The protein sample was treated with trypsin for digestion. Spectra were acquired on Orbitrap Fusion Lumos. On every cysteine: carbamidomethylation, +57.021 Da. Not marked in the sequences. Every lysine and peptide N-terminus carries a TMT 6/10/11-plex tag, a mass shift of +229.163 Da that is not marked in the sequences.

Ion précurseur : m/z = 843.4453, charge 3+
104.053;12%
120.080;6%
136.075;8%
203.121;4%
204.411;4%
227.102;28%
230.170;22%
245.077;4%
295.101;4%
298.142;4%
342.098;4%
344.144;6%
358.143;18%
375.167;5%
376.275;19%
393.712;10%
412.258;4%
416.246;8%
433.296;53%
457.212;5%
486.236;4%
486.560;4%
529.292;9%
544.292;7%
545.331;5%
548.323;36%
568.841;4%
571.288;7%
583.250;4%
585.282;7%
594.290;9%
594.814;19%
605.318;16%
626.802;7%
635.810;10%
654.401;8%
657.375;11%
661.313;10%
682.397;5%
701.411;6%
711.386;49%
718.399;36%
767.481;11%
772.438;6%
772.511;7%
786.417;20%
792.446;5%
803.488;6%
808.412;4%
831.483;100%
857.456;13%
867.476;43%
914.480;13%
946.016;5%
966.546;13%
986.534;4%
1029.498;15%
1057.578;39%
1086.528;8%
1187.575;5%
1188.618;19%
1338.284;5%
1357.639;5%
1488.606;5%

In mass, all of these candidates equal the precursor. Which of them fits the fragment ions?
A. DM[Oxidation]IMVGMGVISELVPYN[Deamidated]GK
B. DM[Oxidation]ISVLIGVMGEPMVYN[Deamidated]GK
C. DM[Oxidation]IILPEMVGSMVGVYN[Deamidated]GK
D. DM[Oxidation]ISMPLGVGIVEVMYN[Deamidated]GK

(C)

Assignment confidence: very high, 99%
Fragment assignments:
Imm-M	104.053
Imm-Y	136.075
internal PE	227.102
intact tag	230.170
internal PEM	358.143
internal MVGS	375.167
y1	376.275
y2	433.296
internal PEMV	457.212
y3	548.323
b3	605.318
b4-CH4SO	654.401
y4	711.386
b4	718.399
b5-CH4SO	767.481
a5	803.488
b5	831.483
y6	867.476
y7	966.546
b7	1057.578
b8	1188.618